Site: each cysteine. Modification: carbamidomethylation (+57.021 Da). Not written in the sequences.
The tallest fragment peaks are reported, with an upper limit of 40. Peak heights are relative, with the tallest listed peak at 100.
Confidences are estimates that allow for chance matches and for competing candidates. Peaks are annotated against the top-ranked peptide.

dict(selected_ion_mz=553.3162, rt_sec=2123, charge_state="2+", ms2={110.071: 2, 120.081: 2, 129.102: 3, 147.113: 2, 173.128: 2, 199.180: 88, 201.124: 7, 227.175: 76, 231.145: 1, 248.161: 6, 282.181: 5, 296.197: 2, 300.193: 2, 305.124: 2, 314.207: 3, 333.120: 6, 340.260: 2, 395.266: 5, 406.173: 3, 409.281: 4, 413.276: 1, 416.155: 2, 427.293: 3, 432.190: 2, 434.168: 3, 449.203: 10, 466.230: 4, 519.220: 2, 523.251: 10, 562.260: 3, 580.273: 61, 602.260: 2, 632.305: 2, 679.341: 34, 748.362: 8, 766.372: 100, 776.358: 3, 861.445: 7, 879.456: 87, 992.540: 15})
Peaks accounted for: y1-H2O 129.102, y1 147.113, internal IS-CO 173.128, a2 199.180, internal IS 201.124, b2 227.175, y2 248.161, internal ISV-H2O 282.181, internal LIS-H2O 296.197, internal ISV 300.193, internal LIS 314.207, internal GGW(diox) 333.120, b3 340.260, b4-H2O 409.281, internal LISV 413.276, b4 427.293, internal VGGW(diox) 432.190, internal GGW(diox)T 434.168, y3-NH3 449.203, y3 466.230, y4 523.251, y5-H2O 562.260, y5 580.273, y6 679.341, y7-H2O 748.362, y7 766.372, y8-H2O 861.445, y8 879.456, y9 992.540
Best hit: ILISVGGW(diox)TK [90%]
Modified residues: dioxidation on W8
Error: -0.1 ppm
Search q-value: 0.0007
Source protein: Chitinase ChiA (chiA, A5FB63)

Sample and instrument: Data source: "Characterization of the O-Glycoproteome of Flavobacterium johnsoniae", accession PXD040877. The sample material stems from Flavobacterium johnsoniae UW101. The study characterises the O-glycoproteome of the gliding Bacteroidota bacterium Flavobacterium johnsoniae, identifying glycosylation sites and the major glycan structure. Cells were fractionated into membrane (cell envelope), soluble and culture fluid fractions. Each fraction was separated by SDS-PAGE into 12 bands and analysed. Recorded for this sample: strain: UW101; extract: SDS-PAGE gel bands, trypsin digest. Digestion enzyme: trypsin. Which instrument? Orbitrap Fusion Lumos.